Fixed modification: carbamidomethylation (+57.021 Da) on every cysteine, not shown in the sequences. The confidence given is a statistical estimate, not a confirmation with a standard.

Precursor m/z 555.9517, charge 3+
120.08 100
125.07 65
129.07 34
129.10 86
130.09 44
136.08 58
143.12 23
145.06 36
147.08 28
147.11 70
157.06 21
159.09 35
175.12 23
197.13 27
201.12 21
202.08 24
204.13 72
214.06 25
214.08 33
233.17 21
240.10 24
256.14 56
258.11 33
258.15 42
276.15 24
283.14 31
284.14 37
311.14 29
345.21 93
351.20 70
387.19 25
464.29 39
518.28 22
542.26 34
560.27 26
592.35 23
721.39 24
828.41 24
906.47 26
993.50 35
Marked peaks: 147.11 y1 +K | 204.13 y2 +G | 351.20 y3 +F | 464.29 y4 +L | 592.35 y5 +Q | 721.39 y6 +E | 906.47 y9 +GGA | 993.50 y10 +S | 560.27 b7 | 129.10 y1-H2O | 130.09 y1-NH3 | 157.06 b2-H2O | 214.08 b3-H2O | 542.26 b7-H2O | 147.08 a2 | 129.07 int(GA) | 145.06 int(SG) | 201.12 int(LS) | 202.08 int(SGG) | 240.10 int(EQ-H2O) | 258.11 int(EQ) | 258.15 int(SGL) | 120.08 imm. F
Best match: SSGLSGAISGGAEQLFGK (99%)
Chemical formula: C71H116N20O26
Calculated mass: 1664.8370 Da
Error: -2.2 ppm
Share of listed intensity explained: 61%
Bond coverage: 9 of 17
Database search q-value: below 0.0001
From protein: Probable protein-export membrane protein SecG (secG, Q99VK3)
Location: 27-44
Taxon: Staphylococcus aureus
Observed mass: 1664.833 Da
Residues whose order the peaks leave open: S1-A7, G10-A12

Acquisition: In terms of species, the sample is from Staphylococcus aureus. Conditions of this sample: strain: SA191REV (sequence type 239); material: cells; medium: LB. Cleaved with trypsin. Instrument | Q Exactive HF.